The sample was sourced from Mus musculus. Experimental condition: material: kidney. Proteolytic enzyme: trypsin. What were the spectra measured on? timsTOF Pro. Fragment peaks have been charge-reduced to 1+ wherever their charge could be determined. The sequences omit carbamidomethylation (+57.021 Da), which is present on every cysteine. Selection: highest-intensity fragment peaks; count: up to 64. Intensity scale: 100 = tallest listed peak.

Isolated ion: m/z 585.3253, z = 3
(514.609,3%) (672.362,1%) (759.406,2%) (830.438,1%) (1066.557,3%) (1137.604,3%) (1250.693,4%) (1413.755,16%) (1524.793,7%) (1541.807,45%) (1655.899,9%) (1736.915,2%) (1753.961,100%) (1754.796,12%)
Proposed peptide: VIQYLAHVASSHK[+86.0368]SK, probability 0.85
PTMs: hydroxyisobutyrylation on K13 | Elemental formula: C79H128N22O23 | Calculated monoisotopic mass: 1752.9523 Da | Mass error: +1.0 ppm | Share of listed intensity explained: 89% | Cleavages seen: 8 of 14 | From protein: Myosin-9 (Myh9, Q8VDD5) | Organism: Mus musculus | Order not shown by the fragments: V1-I2, H7-V8, S11-K15
Peak identities:
y13³⁺ 514.609
y5 672.362
y6 759.406
y7 830.438
y9 1066.557
y10 1137.604
y11 1250.693
y12 1413.755
y13-NH3 1524.793
y13 1541.807
precursor 1753.961